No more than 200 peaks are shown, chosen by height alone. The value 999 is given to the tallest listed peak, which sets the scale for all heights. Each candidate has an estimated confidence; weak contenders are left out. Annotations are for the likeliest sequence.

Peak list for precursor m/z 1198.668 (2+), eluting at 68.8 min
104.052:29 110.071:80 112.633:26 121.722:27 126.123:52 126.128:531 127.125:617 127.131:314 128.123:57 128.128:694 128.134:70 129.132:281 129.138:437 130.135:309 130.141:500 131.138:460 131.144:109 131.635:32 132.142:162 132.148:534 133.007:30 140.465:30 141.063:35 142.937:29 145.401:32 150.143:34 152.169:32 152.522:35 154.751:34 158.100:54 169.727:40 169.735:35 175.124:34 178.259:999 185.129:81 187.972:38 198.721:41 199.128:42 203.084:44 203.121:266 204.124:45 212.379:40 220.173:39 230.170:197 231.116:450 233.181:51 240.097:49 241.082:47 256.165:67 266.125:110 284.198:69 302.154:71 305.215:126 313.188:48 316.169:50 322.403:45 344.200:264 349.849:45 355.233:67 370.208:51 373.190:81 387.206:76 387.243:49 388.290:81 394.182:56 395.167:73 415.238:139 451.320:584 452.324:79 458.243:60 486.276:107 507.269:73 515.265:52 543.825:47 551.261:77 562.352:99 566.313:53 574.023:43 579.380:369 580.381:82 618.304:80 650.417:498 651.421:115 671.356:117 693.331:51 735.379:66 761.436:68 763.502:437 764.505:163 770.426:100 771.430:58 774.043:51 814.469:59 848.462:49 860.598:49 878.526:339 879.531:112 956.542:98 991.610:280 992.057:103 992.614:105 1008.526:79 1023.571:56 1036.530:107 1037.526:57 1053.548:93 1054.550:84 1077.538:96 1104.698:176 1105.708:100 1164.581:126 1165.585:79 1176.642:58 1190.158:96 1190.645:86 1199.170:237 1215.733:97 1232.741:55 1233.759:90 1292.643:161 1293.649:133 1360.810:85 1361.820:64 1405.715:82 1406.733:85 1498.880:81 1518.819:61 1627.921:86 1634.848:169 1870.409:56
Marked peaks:
451.320	y1 +K[+304.2071]
579.380	y2 +Q
650.417	y3 +A
763.502	y4 +L
878.526	y5 +D
991.610	y6 +L
1104.698	y7 +L
1232.741	y8 +Q
1360.810	y9 +Q
231.116	b2 +MV
344.200	b3 +L
415.238	b4 +A
486.276	b5 +A
671.356	b8 +AGG
770.426	b9 +V
1036.530	b11 +EH
1164.581	b12 +Q
1292.643	b13 +Q
1405.715	b14 +L
1518.819	b15 +L
562.352	y2-NH3
1215.733	y8-NH3
203.121	a2
387.243	a4
1008.526	a11
1190.158	p-NH3 2+
185.129	internal LA
256.165	internal LAA
266.125	internal HQ
284.198	internal VLA
313.188	internal LAQ
355.233	internal QLL
370.208	internal QQL
394.182	internal HQQ
395.167	internal EHQ
507.269	internal HQQL
104.052	Imm-M
110.071	Imm-H
305.215	whole tag
126.123	reporter
126.128	reporter
127.125	reporter
127.131	reporter
128.123	reporter
128.128	reporter
128.134	reporter
129.132	reporter
129.138	reporter
130.135	reporter
130.141	reporter
131.138	reporter
131.144	reporter
132.142	reporter
132.148	reporter
204.124	a2 isotope
452.324	y1 isotope
580.381	y2 isotope
651.421	y3 isotope
764.505	y4 isotope
771.430	b9 isotope
879.531	y5 isotope
992.614	y6 isotope
1037.526	b11 isotope
1105.708	y7 isotope
1165.585	b12 isotope
1293.649	b13 isotope
1361.820	y9 isotope
Peptide matches:
#1 MVLAAAGGVEHQQLLDLAQK[+304.2071] [firm, 99%]
Modifications: a TMTpro tag on K20
Chemical formula: C99[13C]7H179N27[15N]2O31S
Monoisotopic mass: 2395.3218 Da
Share of listed intensity explained: 72%
Neutral mass: 2395.321 Da
Order taken from the database: M1-V2, A6-G8, E10-H11

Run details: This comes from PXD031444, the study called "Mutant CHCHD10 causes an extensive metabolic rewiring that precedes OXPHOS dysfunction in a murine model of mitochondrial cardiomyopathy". Organism(s): Mus musculus. Experimental condition: material: heart. Digestion enzyme: trypsin. MS instrument: Orbitrap Fusion Lumos | fragmentation: HCD.